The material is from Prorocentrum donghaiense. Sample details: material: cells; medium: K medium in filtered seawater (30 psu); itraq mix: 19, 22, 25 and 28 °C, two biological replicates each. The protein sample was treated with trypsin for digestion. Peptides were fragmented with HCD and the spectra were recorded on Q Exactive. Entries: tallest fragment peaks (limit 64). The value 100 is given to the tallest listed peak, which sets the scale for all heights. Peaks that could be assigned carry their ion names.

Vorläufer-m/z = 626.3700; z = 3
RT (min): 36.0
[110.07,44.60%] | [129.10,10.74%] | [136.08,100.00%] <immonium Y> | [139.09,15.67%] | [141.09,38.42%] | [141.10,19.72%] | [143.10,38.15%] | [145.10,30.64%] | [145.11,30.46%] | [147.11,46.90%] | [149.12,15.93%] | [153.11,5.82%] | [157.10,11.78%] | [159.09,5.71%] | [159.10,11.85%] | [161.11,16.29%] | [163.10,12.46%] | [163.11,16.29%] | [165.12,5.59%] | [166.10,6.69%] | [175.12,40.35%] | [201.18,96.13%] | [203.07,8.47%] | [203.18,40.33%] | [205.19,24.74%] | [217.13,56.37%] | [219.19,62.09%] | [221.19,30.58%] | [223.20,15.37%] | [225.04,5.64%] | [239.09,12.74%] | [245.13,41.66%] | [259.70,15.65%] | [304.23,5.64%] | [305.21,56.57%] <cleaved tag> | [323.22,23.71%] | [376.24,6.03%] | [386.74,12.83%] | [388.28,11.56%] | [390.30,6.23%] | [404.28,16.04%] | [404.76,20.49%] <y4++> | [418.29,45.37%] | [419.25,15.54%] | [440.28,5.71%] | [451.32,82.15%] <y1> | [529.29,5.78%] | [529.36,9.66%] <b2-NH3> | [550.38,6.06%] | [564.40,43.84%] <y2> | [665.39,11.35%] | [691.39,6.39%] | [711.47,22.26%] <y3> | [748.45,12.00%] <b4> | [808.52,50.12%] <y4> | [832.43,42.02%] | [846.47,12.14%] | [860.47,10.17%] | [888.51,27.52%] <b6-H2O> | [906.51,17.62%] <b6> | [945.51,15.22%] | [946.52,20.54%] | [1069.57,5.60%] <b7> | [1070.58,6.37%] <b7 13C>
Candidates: {"K(itraq8)LSDASYPFLK(itraq8)": 0.60, "(itraq8)-KLSDASYPFLK(itraq8)": 0.25}
The fragments leave the site open.